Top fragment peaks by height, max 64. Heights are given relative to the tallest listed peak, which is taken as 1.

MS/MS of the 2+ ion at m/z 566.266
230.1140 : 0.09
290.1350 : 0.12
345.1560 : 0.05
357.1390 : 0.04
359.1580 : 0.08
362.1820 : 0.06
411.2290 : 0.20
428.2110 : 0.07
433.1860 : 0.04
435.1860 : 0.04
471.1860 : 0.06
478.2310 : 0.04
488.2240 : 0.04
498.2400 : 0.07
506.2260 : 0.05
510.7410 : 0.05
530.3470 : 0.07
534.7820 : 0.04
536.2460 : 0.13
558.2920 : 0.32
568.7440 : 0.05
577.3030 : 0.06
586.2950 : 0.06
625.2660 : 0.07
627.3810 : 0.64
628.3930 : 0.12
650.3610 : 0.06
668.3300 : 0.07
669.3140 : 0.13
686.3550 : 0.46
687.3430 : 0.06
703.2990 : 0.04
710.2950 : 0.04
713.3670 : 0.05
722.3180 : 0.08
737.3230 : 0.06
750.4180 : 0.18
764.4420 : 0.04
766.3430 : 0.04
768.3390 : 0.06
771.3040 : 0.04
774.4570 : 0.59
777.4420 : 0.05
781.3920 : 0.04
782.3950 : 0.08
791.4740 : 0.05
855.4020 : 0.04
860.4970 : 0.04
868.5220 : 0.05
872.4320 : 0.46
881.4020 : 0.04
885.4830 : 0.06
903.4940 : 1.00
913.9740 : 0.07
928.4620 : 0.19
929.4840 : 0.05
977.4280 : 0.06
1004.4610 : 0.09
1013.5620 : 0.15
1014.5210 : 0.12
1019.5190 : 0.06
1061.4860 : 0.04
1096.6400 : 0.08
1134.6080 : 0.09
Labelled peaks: 686.3550 [y(5)], 872.4320 [y(6)], 558.2920 [y(4)], 411.2290 [y(3)], 669.3140 [y(5)-NH3], 428.2110 [y(6)-NH3++], 668.3300 [y(5)-H2O], 855.4020 [y(6)-NH3], 703.2990 [b(6)-H2O]
Hits:
* AGMWQFYTK, probability 0.99
PTMs: none
Observed mass: 1130.517 Da
Order not fixed by the main ion series: A1-M3, Y7-K9

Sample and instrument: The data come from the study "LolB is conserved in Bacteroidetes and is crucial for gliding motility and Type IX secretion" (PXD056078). The sample was obtained from Flavobacterium johnsoniae. Proteins were digested with trypsin. MS/MS acquired on timsTOF Pro.